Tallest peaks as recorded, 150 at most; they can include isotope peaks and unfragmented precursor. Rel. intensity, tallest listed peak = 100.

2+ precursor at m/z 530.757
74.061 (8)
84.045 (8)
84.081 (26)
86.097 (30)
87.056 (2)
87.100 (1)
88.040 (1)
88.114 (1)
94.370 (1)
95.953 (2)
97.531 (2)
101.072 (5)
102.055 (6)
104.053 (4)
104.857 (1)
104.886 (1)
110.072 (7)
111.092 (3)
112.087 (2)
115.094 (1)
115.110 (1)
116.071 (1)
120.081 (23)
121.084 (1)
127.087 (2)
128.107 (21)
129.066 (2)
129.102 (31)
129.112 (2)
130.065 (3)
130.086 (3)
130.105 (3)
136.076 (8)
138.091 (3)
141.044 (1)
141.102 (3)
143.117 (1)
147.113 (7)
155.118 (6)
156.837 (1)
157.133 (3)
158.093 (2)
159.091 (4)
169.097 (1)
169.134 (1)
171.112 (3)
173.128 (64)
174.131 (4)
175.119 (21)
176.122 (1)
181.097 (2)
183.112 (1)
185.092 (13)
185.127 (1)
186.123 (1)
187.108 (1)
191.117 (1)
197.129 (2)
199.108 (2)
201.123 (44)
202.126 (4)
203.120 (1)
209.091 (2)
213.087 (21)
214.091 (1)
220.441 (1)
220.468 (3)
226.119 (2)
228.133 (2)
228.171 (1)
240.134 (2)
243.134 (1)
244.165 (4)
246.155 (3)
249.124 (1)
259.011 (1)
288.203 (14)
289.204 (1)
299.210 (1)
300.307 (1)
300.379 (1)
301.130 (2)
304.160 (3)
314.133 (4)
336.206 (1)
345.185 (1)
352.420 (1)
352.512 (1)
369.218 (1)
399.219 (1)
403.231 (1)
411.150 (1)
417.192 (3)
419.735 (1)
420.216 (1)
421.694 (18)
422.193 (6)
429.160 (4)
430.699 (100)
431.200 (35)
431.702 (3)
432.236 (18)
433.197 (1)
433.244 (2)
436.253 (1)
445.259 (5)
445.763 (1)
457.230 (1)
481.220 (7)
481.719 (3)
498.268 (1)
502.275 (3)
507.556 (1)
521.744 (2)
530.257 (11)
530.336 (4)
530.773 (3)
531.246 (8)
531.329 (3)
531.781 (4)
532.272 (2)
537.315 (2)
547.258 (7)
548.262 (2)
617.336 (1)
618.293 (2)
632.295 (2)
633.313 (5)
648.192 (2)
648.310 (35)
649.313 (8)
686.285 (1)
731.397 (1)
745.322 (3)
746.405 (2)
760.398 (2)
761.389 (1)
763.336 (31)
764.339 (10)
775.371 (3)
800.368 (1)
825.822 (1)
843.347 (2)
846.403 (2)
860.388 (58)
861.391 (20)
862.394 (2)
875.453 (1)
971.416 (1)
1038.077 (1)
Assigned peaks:
74.061  imm. T
88.040  imm. D
112.087  imm. R-NH3
129.112  imm. R
158.093  y1-NH3
159.091  imm. W
171.112  TP-CO internal
173.128  a2
174.131  a2 iso1
175.119  y1
176.122  y1 iso1
181.097  TP-H2O internal
183.112  b2-H2O
185.092  PD-CO internal
199.108  TP internal
201.123  b2
202.126  b2 iso1
213.087  PD internal
214.091  PD internal iso1
246.155  y2
314.133  TPD internal
421.694  y7-H2O^2
422.193  y7-H2O^2 iso1
429.160  PDTD internal
430.699  y7^2
431.200  y7^2 iso1
431.702  y7^2 iso2
432.236  y3
481.220  y8^2
481.719  y8^2 iso1
547.258  y4
548.262  y4 iso1
648.310  y5
649.313  y5 iso1
745.322  y6-H2O
763.336  y6
764.339  y6 iso1
860.388  y7
861.391  y7 iso1
862.394  y7 iso2
Peptide matches:
1. VTPDTDWAR, almost certain
Mods: none | Molecular formula: C46H69N13O16 | Theoretical neutral mass: 1059.4985 Da | Protein match: ATP-citrate synthase (ACLY, P53396) | Order taken from the database: none

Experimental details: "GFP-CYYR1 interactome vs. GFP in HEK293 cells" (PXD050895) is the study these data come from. The sample derives from Homo sapiens. The sample: strain: HEK293; material: cell lysate; extract: GFP-Trap affinity pull-down. Protein cleavage by trypsin. How were the spectra acquired? On Q Exactive HF-X, using HCD.